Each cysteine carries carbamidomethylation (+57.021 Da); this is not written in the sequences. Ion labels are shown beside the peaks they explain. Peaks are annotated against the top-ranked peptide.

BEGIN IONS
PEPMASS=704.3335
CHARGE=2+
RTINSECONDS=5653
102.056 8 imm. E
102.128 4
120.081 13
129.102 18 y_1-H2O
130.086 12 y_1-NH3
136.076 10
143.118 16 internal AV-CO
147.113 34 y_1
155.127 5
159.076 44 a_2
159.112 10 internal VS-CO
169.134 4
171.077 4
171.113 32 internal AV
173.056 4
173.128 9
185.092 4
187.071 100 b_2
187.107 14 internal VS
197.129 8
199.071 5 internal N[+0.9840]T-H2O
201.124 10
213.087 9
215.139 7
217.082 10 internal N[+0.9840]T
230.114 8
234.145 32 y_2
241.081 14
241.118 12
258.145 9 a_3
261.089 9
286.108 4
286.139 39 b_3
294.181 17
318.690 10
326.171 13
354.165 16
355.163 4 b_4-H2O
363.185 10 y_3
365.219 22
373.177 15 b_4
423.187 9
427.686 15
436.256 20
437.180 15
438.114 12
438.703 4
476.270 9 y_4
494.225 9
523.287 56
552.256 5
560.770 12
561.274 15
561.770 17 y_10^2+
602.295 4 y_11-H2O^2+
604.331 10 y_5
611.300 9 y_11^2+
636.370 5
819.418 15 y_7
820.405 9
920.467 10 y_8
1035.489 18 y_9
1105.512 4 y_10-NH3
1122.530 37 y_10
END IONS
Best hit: DAVSN[+0.9840]TTNQLESK (0.95)
Molecular formula: C56H94N16O26; Precursor mass error: -0.1 ppm; Protein match: Kinectin (KTN1, Q86UP2); Protein's organism: Homo sapiens; Observed mass: 1406.652 Da; Residues the ladder does not order: D1-A2, T7-N8

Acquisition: In terms of species, the sample is from Homo sapiens. SILAC-labelled cell lysates mixed, distributed into guanidine hydrochloride denaturant series, hydrogen peroxide oxidation (SPROX), quenched, trypsin digestion, LC-MS/MS on Q Exactive. Protein digestion was performed with trypsin. Precursor fragmentation: HCD.